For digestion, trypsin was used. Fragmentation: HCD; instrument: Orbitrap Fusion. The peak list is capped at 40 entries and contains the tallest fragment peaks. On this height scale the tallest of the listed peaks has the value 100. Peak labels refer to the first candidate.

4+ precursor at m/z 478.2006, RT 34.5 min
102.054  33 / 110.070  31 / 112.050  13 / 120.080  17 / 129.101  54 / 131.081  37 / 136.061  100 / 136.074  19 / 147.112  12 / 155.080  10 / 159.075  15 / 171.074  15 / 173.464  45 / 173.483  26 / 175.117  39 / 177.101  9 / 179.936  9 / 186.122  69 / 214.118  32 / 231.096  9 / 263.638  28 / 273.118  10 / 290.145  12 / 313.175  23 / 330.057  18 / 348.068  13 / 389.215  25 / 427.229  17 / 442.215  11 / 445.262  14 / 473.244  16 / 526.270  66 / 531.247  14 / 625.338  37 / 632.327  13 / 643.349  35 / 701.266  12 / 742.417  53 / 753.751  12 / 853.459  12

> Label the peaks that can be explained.
y1	175.117
y2	290.145
y3	389.215
y4	526.270
y4^2	263.638
y5	625.338
y5^2	313.175
y7	853.459
y7^2	427.229
b2	159.075
y2-NH3	273.118
b7-H3PO4	701.266
a2	131.081
E immonium	102.054
H immonium	110.070

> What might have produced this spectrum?
1) SAKDS[Phospho]DDEEEVVHVDR (confidence 0.90)
2) S[Phospho]AKDSDDEEEVVHVDR (confidence 0.05)
Same sequence; the site is what is uncertain.

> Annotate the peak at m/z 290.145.
That peak, m/z 290.145, is y2: the last 2 residues (DR), charge 1+.